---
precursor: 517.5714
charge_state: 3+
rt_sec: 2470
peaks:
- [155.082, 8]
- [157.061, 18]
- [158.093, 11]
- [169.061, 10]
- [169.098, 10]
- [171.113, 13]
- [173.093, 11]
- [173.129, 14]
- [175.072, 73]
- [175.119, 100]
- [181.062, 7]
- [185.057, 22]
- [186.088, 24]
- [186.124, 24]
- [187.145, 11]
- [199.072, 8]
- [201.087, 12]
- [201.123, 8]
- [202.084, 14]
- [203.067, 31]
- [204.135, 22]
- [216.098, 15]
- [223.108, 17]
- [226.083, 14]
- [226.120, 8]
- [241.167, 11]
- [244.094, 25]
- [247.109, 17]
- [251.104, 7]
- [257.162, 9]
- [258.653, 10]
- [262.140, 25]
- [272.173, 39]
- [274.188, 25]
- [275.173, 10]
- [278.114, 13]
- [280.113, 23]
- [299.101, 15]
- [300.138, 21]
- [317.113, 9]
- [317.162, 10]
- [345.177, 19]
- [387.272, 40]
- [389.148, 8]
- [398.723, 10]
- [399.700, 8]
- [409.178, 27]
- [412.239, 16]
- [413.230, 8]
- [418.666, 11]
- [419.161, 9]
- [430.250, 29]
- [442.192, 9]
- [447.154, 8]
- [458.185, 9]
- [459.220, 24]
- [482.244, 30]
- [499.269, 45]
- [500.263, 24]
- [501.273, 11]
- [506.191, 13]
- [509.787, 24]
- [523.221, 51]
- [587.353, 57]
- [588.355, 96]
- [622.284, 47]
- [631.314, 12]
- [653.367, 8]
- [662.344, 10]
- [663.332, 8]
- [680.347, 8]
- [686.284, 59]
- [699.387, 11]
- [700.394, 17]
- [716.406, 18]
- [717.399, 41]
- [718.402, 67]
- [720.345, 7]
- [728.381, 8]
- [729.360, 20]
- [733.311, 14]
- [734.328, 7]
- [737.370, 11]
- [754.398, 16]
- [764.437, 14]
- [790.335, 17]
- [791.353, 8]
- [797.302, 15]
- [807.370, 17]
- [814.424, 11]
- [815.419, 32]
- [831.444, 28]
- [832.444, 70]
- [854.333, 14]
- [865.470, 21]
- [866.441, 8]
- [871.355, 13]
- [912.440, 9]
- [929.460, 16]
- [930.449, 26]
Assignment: K[Carbamidomethyl]MLSYGQYNM[Oxidation]DK
Estimated probability: 0.50
Alternatives: [Carbamidomethyl]-KMLSYGQYNM[Oxidation]DK (prob. 0.40)
Measured neutral mass: 1549.692 Da
Labelled peaks (top candidate): 262.14 -> y2+, 409.18 -> y3+, 523.22 -> y4+, 686.28 -> y5+, 871.36 -> y7+, 317.16 -> b2+, 430.25 -> b3+, 680.35 -> b5+, 737.37 -> b6+, 345.18 -> y3-CH4SO+, 459.22 -> y4-CH4SO+, 506.19 -> y4-NH3+, 622.28 -> y5-CH4SO+, 807.37 -> y7-CH4SO+, 854.33 -> y7-NH3+, 300.14 -> b2-NH3+, 412.24 -> b3-H2O+, 499.27 -> b4-H2O+, 662.34 -> b5-H2O+, 720.35 -> b6-NH3+

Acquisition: The sample is from Bombyx mori. Sample details: material: whole animal; time: pupa, day 3 post-pupation; stage: pupa. Protease: trypsin. Note that the data were acquired on Orbitrap Exploris 480 with HCD fragmentation.